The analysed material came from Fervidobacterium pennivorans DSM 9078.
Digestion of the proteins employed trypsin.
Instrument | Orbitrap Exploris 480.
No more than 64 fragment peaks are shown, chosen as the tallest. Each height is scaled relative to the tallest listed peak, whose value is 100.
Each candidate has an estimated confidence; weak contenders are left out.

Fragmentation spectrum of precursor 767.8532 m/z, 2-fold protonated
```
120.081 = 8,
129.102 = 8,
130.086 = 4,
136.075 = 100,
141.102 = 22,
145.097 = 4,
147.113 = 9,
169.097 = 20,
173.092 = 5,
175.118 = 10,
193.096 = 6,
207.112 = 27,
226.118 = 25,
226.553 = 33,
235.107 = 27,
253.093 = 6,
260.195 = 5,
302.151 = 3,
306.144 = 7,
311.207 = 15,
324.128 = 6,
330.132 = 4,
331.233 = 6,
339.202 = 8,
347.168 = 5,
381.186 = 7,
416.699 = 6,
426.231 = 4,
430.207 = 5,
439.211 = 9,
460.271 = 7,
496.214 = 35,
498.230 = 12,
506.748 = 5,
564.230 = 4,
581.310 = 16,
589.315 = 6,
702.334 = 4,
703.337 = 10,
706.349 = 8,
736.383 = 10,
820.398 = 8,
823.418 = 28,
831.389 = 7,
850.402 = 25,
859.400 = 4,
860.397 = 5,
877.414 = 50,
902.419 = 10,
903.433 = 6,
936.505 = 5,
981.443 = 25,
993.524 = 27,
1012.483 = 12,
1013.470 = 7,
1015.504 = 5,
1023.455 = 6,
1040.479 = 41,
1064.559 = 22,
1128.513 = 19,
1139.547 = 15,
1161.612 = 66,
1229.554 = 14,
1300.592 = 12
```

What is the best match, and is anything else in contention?
AYATFMFNELGDR
ID confidence: 0.99
Competing matches: none found

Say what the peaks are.
y1 at 175.12; y3 at 347.17; y6 at 703.34; y7 at 850.40; y8 at 981.44; y9 at 1128.51; y10 at 1229.55; y11 at 1300.59; b2 at 235.11; b3 at 306.14; y7-H2O 2+ at 416.70; a2 at 207.11; imm. F at 120.08; imm. Y at 136.08

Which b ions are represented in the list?
b2 and b3.

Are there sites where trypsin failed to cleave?
There are none.

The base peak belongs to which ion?
The ion observed at m/z 136.075 is imm. Y. It represents the immonium ion of tyrosine.

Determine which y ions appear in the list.
y1, y3, y6, y7, y8, y9, y10 and y11.